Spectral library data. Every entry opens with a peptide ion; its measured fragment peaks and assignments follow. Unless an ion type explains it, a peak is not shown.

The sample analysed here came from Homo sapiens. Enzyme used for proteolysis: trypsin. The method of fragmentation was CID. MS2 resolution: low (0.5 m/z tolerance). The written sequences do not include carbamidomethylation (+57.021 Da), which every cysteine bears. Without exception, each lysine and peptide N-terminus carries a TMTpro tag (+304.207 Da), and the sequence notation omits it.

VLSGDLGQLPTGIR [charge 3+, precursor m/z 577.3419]
mz=543.36 height=100 ion=y5
mz=594.34 height=52 ion=b9++
mz=544.34 height=38 ion=y5 iso1
mz=776.42 height=29 ion=b5
mz=445.24 height=25 ion=b6++
mz=473.75 height=24 ion=b7++
mz=656.42 height=22 ion=y6
mz=841.48 height=15 ion=y8
mz=537.81 height=15 ion=b8++
mz=778.91 height=12 ion=b13++
mz=777.43 height=11 ion=b5 iso1
mz=657.44 height=10 ion=y6 iso1
mz=842.48 height=9 ion=y8 iso1
mz=784.46 height=9 ion=y7
mz=517.37 height=9 ion=b2
mz=446.29 height=8 ion=y4
mz=889.52 height=7 ion=b6
mz=404.32 height=6 ion=b1
mz=785.48 height=6 ion=y7 iso1
mz=1074.61 height=5 ion=b8
mz=272.16 height=4 ion=y5++
mz=421.27 height=4 ion=y8++
mz=1075.58 height=4 ion=b8 iso1
mz=175.16 height=4 ion=y1
mz=890.48 height=4 ion=b6 iso1
mz=946.53 height=4 ion=b7
mz=528.78 height=4 ion=b8-H2O++
mz=518.33 height=4 ion=b2 iso1
mz=586.46 height=3 ion=b3-H2O
mz=1187.71 height=3 ion=b9
mz=824.49 height=3 ion=y8-NH3
mz=464.75 height=3 ion=b7-H2O++
mz=392.74 height=3 ion=y7++
mz=345.22 height=2 ion=y3
mz=328.70 height=2 ion=y6++
mz=604.39 height=2 ion=b3
mz=477.74 height=2 ion=y9++
mz=947.56 height=2 ion=b7 iso1
Estimated probability: 99%